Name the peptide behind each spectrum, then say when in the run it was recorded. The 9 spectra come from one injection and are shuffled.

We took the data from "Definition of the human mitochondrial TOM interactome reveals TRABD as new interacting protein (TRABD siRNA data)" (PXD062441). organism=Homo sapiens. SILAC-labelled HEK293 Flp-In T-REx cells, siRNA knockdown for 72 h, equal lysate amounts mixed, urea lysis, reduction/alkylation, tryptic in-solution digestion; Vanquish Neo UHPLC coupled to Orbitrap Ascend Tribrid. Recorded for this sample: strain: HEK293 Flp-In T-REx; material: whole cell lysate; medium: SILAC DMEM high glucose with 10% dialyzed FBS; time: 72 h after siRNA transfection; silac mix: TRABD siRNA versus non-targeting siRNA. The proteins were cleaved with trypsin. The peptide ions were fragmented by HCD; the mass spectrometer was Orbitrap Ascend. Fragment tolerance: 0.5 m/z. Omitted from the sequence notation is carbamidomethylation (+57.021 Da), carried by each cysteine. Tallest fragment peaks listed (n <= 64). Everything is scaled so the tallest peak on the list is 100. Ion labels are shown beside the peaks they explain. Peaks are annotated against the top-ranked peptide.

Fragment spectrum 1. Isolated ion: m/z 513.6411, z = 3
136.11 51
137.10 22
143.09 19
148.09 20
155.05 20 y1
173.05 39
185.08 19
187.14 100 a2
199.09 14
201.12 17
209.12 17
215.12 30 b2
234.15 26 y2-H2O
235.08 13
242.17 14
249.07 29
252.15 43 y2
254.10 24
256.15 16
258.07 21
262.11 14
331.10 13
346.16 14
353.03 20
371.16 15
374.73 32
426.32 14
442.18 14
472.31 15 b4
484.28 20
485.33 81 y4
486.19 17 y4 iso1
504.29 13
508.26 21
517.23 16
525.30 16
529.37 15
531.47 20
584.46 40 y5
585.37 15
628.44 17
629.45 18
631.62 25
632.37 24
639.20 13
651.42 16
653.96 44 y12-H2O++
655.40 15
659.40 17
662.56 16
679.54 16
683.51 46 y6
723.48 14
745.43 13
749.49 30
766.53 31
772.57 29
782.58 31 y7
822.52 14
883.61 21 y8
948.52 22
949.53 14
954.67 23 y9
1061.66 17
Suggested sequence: DVQEIATVVVPK[+8.0142]PK[+8.0142] (very strong)
Retention time: 52.4 min

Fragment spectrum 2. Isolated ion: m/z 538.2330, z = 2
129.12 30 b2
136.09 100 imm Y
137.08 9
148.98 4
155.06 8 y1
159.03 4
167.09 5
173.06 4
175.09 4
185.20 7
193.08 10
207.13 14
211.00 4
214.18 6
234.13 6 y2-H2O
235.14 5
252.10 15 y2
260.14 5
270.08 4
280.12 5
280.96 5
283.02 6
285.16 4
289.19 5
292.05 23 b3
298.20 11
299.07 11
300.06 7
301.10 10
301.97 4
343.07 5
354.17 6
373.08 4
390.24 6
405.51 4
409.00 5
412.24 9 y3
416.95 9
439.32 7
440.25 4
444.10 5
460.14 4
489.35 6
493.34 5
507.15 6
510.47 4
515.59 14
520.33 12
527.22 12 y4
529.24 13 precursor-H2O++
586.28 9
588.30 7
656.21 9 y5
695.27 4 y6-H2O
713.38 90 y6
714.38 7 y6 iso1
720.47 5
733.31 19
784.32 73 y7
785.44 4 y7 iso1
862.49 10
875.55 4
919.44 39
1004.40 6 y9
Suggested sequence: AGYAGEDCPK[+8.0142] (very strong)
Retention time: 15.7 min

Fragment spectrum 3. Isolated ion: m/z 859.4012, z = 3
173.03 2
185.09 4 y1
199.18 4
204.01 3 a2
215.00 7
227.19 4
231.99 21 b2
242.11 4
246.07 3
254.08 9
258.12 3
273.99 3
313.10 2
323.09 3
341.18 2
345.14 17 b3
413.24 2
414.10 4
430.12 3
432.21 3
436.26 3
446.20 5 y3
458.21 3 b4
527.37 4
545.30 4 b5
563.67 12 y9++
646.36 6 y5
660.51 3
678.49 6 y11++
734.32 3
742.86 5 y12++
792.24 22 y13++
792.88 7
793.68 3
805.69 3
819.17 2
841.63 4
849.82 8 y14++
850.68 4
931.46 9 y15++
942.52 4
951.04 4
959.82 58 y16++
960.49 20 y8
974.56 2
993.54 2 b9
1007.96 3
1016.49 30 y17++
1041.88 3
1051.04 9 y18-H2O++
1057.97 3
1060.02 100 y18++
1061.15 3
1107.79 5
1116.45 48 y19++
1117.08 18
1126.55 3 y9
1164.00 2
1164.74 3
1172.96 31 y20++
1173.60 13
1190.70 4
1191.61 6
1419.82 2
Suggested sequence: ACLISLGYDVENDR[+10.0083]QGEAEFNR[+10.0083] (very strong)
Retention time: 59.2 min

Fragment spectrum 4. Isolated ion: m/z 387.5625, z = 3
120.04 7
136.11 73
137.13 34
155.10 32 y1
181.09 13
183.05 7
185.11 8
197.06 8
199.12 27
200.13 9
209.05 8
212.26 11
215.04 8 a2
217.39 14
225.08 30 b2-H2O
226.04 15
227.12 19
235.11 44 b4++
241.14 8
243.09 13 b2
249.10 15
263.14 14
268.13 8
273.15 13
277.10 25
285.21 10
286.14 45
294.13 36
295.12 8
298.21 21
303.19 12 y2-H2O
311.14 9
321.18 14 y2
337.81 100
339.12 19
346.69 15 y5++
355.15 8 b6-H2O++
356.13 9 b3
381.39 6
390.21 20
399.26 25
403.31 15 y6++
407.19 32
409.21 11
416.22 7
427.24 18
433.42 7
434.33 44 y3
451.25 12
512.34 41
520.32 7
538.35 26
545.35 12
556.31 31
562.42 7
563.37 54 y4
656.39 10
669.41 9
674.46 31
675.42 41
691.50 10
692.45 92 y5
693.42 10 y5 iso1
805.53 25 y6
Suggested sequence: QNLIEELR[+10.0083]K[+8.0142] (very strong)
Retention time: 41.3 min

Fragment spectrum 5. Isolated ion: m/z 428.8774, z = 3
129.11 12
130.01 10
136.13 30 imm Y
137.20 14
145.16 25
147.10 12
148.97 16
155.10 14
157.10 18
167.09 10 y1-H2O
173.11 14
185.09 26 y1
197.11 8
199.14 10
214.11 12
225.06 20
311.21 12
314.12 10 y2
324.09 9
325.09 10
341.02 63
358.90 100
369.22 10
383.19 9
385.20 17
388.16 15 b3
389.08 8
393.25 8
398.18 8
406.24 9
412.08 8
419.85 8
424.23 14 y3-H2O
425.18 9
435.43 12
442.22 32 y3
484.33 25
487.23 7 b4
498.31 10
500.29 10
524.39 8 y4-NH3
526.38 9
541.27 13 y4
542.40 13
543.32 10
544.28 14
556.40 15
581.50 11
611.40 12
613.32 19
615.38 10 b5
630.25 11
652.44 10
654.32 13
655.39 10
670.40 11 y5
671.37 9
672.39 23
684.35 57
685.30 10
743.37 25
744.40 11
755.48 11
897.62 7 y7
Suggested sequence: YSHVQEVQER[+10.0083] (very strong)
Retention time: 17.0 min

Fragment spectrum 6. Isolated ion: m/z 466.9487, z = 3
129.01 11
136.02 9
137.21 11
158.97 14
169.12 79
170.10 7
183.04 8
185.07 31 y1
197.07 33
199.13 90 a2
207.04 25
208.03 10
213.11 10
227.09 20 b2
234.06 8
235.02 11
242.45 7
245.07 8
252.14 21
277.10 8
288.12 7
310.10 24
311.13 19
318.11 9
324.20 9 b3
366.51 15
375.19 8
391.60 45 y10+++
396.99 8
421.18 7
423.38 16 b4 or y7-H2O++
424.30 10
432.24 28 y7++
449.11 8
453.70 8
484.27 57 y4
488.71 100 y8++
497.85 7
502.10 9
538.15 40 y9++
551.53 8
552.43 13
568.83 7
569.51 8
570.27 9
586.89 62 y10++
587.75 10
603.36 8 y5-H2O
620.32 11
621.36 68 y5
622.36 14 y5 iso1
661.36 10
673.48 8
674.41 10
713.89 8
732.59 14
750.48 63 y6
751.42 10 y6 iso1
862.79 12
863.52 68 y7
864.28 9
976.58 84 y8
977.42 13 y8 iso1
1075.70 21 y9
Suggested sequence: IIPVLLEHGLER[+10.0083] (very strong)
Retention time: 60.3 min

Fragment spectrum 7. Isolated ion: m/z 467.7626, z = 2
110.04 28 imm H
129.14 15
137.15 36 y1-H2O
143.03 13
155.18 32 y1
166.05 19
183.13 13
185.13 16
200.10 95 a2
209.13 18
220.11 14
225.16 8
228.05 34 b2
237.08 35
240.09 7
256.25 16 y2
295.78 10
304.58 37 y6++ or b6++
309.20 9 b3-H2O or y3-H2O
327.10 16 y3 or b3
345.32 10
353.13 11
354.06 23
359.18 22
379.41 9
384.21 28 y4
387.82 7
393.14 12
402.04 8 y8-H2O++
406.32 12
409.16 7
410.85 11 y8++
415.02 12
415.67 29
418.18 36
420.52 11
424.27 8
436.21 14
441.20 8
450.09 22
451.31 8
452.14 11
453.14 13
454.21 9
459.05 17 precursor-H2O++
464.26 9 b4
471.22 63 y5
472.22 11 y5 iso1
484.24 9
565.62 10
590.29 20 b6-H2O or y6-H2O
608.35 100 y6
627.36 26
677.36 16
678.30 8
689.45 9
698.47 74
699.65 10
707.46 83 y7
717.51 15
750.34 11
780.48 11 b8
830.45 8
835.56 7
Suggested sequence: NLVHSGATK[+8.0142] (very strong)
Retention time: 12.2 min

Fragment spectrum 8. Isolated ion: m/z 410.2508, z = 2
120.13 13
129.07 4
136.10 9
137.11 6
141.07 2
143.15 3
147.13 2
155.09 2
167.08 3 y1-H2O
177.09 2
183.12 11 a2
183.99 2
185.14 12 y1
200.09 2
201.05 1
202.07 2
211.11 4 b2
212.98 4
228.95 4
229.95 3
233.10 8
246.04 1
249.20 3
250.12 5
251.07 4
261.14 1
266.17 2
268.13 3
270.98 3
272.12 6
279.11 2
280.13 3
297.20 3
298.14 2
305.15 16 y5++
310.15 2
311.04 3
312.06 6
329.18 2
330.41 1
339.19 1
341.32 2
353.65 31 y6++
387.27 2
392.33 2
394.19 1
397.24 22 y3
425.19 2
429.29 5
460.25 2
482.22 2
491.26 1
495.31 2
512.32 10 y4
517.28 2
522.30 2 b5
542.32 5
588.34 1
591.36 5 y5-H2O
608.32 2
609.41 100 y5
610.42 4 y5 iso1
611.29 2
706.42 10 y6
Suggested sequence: LPPDVLR[+10.0083] (very strong)
Retention time: 35.0 min

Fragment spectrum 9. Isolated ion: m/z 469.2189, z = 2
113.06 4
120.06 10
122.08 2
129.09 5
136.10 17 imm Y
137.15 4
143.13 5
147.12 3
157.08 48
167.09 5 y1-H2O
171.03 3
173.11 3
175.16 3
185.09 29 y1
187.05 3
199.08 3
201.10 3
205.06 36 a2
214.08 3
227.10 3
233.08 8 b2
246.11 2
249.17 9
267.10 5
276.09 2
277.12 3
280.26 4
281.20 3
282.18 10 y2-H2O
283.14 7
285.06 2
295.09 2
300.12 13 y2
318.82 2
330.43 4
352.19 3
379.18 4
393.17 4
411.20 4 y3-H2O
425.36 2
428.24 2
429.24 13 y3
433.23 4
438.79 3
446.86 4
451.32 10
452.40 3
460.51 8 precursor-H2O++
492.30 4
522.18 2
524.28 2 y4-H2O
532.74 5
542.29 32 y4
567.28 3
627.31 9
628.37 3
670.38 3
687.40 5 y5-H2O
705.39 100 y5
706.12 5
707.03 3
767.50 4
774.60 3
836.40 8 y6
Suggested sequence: TMYLEDR[+10.0083] (very strong)
Retention time: 25.9 min